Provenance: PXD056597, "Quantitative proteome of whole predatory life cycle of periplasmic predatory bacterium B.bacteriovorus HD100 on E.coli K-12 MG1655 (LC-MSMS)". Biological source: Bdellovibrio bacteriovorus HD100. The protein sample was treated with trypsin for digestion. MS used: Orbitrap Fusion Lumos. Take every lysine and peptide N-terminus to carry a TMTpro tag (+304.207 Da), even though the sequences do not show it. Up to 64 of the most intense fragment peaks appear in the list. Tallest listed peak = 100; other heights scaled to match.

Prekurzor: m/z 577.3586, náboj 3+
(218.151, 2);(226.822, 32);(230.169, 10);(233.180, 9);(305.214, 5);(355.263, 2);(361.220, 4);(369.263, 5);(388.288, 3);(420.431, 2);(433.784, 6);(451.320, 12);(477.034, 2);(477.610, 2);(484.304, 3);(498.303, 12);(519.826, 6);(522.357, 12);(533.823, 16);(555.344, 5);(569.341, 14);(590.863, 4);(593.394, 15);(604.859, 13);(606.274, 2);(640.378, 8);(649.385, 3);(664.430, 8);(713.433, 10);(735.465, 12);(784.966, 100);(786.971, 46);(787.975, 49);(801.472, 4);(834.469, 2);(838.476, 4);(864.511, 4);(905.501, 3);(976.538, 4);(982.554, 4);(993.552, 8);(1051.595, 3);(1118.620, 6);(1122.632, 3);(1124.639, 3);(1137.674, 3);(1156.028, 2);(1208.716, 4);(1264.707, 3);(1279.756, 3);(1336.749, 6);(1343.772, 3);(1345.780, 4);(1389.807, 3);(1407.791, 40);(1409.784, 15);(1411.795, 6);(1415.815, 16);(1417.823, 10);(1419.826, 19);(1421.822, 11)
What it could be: {"KEEAAAAK": "99%"}
Modified residues: only the fixed ones; Monoisotopic mass: 1729.0556 Da; Error: -0.9 ppm; Share of listed intensity explained: 25%; Bonds covered: 7 of 7; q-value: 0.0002; Protein match: Uncharacterized protein (Bd1796, Q6MM48); Location: 57-64; Organism: Bdellovibrio bacteriovorus; Order taken from the database: none
Annotation: 305.214 whole tag, 369.263 b1 2+, 433.784 b2 2+, 451.320 y1, 498.303 b3 2+, 522.357 y2, 533.823 b4 2+, 569.341 b5 2+, 593.394 y3, 604.859 b6 2+, 640.378 b7 2+, 664.430 y4, 735.465 y5, 864.511 y6, 993.552 y7, 1137.674 b5, 1208.716 b6, 1279.756 b7